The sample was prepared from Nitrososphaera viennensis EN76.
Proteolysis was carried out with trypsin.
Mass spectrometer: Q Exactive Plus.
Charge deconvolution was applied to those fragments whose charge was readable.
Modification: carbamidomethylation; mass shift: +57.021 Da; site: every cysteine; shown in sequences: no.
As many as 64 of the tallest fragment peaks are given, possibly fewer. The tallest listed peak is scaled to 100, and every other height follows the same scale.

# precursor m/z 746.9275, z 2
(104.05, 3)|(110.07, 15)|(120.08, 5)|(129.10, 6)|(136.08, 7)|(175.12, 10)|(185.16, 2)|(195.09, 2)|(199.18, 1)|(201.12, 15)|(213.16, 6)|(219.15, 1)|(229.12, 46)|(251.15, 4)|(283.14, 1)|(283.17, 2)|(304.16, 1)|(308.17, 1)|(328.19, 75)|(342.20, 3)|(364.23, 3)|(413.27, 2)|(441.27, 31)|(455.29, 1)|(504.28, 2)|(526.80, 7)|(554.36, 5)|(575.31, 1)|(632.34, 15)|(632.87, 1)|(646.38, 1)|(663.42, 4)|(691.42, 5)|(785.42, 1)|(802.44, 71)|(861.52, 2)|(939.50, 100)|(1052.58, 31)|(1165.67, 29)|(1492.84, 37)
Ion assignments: 175.12 y1 +R | 304.16 y2 +E | 504.28 y4 +SL | 575.31 y5 +A | 632.34 y6 +G | 802.44 y8 +GL | 939.50 y9 +H | 1052.58 y10 +L | 526.80 y10++ | 1165.67 y11 +L | 632.87 y12++ +V | 229.12 b2 +DL | 328.19 b3 +V | 441.27 b4 +L | 554.36 b5 +L | 691.42 b6 +H | 861.52 b8 +GL | 785.42 y8-NH3 | 201.12 a2 | 663.42 a6 | 1492.84 precursor | 185.16 LV-CO internal | 195.09 HG internal | 213.16 LV internal | 251.15 LH internal | 308.17 LHG internal | 364.23 LLH internal | 110.07 H immonium
Best candidate: DLVLLHGLGASLER
Confidence: 99%
Mods: none; Calculated monoisotopic mass: 1491.8409 Da; Matched intensity: 94%; Cleavages seen: 10 of 13; Protein match: Putative alpha/beta hydrolase fold protein (NVIE_002500, A0A060HLJ6); Protein's organism: Nitrososphaera viennensis; Neutral mass: 1491.840 Da